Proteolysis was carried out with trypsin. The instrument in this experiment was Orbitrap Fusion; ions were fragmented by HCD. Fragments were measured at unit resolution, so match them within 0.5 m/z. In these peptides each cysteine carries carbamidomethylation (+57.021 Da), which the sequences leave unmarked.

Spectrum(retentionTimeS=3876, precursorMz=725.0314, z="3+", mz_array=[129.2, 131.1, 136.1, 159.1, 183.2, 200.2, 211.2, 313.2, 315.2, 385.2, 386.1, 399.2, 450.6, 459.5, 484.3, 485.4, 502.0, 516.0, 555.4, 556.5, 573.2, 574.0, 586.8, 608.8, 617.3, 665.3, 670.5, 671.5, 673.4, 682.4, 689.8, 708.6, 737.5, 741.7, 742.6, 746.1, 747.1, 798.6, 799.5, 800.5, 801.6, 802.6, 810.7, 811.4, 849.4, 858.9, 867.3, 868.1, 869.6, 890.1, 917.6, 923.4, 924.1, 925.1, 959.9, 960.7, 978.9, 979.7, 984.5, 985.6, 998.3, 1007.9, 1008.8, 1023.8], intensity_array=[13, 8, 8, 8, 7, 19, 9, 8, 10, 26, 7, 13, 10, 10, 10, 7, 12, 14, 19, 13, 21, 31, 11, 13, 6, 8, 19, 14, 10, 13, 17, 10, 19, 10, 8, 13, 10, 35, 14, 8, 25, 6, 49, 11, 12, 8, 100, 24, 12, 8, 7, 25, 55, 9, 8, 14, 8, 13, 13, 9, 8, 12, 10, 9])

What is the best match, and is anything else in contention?
GAAQLLEQESDEEDRLLTR
Confidence: almost certain
Competing matches: n/a

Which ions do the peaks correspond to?
574.0: y(9)(2+); 617.3: y(10)(2+); 746.1: y(12)(2+); 810.7: y(13)(2+); 867.3: y(14)(2+); 129.2: b(2); 200.2: b(3); 811.4: b(8); 484.3: y(4)-H2O; 665.3: b(7)-H2O

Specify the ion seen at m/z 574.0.
The ion at m/z 574.0 is y(9)(2+), corresponding to the last 9 residues (DEEDRLLTR), charge 2+.

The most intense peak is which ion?
m/z 867.3 is labelled y(14)(2+), which refers to the last 14 residues (LEQESDEEDRLLTR), charge 2+.